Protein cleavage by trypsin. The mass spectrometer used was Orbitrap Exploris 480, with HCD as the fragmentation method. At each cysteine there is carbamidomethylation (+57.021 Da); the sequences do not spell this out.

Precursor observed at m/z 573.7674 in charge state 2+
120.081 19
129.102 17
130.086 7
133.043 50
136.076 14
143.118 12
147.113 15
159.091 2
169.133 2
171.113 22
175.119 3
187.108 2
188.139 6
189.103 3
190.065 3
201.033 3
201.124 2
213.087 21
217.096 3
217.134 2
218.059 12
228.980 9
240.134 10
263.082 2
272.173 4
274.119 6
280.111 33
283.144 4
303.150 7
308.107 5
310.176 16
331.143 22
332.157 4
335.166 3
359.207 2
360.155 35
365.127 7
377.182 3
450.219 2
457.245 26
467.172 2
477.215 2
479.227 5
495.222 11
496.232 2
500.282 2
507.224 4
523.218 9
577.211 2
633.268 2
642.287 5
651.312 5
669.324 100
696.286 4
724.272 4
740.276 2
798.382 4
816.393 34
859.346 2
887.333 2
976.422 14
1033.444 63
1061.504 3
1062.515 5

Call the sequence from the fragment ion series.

The precursor has m/z 573.7674 and charge 2+, which gives a neutral mass of 1145.520 Da.

y series, read from the C-terminus, starting from water plus a proton (19.018):
y1 147.113: +128.095 = K
y2 310.176: +163.063 = Y
y3 457.245: +147.069 = F
y5 669.324: +212.079 = tentatively D + P, order unknown
y6 816.393: +147.069 = F
y7 976.422: +160.029 = C(+57.02)
y8 1033.444: +57.022 = G
MH+ minus the last y ion: 113.08 = L/I

b fragments, read from the N-terminus, starting with one proton (1.007):
b2 171.113: +170.106 = tentatively A + V, or G + L/I, order unknown
b3 331.143: +160.030 = C(+57.02)

What the steps support is LGCF[212.079]FYK; they leave the rest open. Leu and Ile weigh the same, so both are written L.

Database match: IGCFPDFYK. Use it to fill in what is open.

PD accounts for the 212.079 gap (calc. 212.080).
Total: 1145.522 Da calculated, 1145.520 Da from the precursor.

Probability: 0.99
Annotation:
* 120.081 = imm(F)
* 129.102 = y1-H2O
* 130.086 = y1-NH3
* 133.043 = imm(C(cam))
* 136.076 = imm(Y)
* 143.118 = a2
* 147.113 = y1
* 171.113 = b2
* 190.065 = internal GC-CO
* 213.087 = internal PD
* 218.059 = internal GC
* 280.111 = internal CF-CO
* 303.150 = a3
* 308.107 = internal CF
* 310.176 = y2
* 331.143 = b3
* 335.166 = y5++
* 360.155 = internal FPD
* 365.127 = internal GCF
* 457.245 = y3
* 507.224 = internal FPDF
* 523.218 = internal PDFY
* 651.312 = y5-H2O
* 669.324 = y5
* 798.382 = y6-H2O
* 816.393 = y6
* 976.422 = y7
* 1033.444 = y8